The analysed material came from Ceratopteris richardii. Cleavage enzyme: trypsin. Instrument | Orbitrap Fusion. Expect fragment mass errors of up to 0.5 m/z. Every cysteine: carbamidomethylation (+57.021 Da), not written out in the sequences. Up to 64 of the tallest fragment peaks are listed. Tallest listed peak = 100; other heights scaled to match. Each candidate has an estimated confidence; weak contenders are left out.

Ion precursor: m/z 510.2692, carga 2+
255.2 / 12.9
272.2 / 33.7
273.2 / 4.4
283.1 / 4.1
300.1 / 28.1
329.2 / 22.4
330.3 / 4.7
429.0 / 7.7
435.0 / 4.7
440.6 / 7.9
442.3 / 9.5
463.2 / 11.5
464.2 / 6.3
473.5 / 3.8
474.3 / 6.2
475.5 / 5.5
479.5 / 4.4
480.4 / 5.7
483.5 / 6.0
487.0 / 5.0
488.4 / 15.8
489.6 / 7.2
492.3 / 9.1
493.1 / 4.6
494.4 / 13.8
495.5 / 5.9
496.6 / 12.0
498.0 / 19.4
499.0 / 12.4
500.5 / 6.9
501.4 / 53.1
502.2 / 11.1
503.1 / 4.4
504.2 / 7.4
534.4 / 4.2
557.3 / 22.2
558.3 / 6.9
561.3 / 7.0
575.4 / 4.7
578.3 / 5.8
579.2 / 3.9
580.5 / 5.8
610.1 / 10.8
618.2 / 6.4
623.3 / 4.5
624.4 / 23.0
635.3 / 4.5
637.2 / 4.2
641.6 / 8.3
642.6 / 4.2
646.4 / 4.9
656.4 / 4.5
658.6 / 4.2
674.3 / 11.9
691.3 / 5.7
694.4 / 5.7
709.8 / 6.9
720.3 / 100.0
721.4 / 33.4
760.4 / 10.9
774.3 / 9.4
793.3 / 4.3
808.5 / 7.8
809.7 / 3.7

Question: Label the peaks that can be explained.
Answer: y3 = 329.2 | y4 = 442.3 | y5 = 557.3 | y6 = 720.3 | b2 = 300.1 | b3 = 463.2 | b4 = 578.3 | b5 = 691.3 | a2 = 272.2 | a6 = 760.4 | parent-H2O 2+ = 501.4 | y5 isotope = 558.3 | y6 isotope = 721.4

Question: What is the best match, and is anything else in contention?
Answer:
1. WLYDLPGR (0.99)